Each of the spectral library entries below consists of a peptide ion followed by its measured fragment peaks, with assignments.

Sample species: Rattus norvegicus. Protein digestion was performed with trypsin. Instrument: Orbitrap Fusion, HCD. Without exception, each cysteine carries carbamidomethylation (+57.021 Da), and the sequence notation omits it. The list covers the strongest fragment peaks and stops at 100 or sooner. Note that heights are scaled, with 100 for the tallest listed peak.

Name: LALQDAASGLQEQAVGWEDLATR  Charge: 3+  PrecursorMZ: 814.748
120.080 (9)
129.066 (4)
129.101 (6) (int VG-CO)
136.076 (14)
143.118 (5)
155.082 (3)
157.095 (3) (int VG)
157.133 (3) (a2)
159.091 (15) (W immonium)
175.118 (7) (y1)
185.127 (8) (b2)
187.107 (3)
188.071 (18)
201.104 (3)
205.097 (12)
228.441 (4)
229.099 (3)
240.097 (8) (int QE-H2O)
241.081 (4)
242.148 (6) (int LQ)
258.109 (11) (int QE)
276.132 (7)
276.166 (6) (y2)
298.212 (4) (b3)
300.136 (3)
311.131 (3)
313.188 (3) (int ALQ)
329.142 (3) (int EQA)
347.200 (7) (y3)
371.191 (4) (int LQE)
386.159 (5)
391.192 (3)
426.266 (5) (b4)
428.209 (5)
437.200 (4) (y7-NH3++)
445.719 (3) (y7++)
460.292 (11) (y4)
470.760 (4)
499.249 (4) (int LQEQ)
504.221 (4)
515.246 (4) (y9-NH3++)
529.315 (3)
541.296 (4) (b5)
570.283 (5)
575.318 (11) (y5)
576.310 (4)
586.281 (3)
591.250 (4)
599.300 (7)
606.786 (4)
612.335 (5) (b6)
627.307 (4)
628.324 (3)
643.295 (6)
645.327 (6)
654.324 (3)
683.374 (11) (b7)
684.365 (3)
698.853 (8)
700.332 (3)
704.357 (21) (y6)
705.349 (8)
714.330 (7)
726.373 (3)
752.383 (3) (b8-H2O)
770.384 (3)
785.381 (5)
805.882 (4)
806.408 (3)
809.402 (6) (b9-H2O)
827.424 (14) (b9)
828.409 (6) (y15-NH3++)
869.432 (9)
872.428 (3) (y7-H2O)
881.973 (3)
890.434 (23) (y7)
896.474 (3)
900.424 (3)
940.508 (10) (b10)
941.495 (6)
942.481 (4) (y18-H2O++)
947.215 (3)
947.458 (100) (y8)
971.435 (4)
1013.518 (11)
1029.022 (4)
1046.524 (36) (y9)
1048.517 (8)
1064.522 (4)
1065.469 (5)
1066.500 (4)
1068.551 (9) (b11)
1106.409 (6)
1117.558 (21) (y10)
1119.551 (4)
1126.593 (3)
1228.555 (5)
1245.603 (8) (y11)
1374.645 (6) (y12)
1375.656 (6) (y12 13C)
Match confidence: very high, 99%